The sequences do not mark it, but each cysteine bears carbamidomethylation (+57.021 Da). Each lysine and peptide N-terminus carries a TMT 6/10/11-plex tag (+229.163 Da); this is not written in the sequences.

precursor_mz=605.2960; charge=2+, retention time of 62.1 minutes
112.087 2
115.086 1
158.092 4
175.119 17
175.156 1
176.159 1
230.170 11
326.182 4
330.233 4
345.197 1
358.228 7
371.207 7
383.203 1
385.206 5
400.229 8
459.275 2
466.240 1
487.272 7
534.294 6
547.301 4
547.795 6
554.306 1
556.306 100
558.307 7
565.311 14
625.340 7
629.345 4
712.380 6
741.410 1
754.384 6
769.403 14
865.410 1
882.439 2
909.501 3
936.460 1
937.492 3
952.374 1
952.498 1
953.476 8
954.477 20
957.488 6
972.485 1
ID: QEAAT(ph)GPAR (confidence 99%)
Modified residues: phosphorylation on T5
Precursor mass error: +1.7 ppm
Intensity explained: 70%
Bonds covered: 6 of 8
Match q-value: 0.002
Measured neutral mass: 1208.577 Da
Marked peaks:
175.119,y1 +R
400.229,y4 +GPA
358.228,b1 +Q
487.272,b2 +E
558.307,b3 +A
629.345,b4 +A
158.092,y1-NH3
326.182,y3-NH3
383.203,y4-NH3
554.306,y6-H3PO4
625.340,y7-H3PO4
754.384,y8-H3PO4
712.380,b5-H3PO4
769.403,b6-H3PO4
937.492,b8-H3PO4
330.233,a1
459.275,a2
556.306,p-H3PO4++
112.087,Imm-R-NH3
230.170,tag ion

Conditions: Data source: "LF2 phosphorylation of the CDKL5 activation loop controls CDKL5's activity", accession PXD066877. Species sampled: Chlamydomonas reinhardtii. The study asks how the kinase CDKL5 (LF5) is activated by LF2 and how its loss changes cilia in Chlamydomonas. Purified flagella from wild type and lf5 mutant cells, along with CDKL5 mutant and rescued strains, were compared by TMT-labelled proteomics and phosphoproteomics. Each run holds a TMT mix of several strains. Sample conditions: method: TMT 6-plex, Q Exactive Plus. Digestion enzyme: trypsin. Acquired with HCD fragmentation.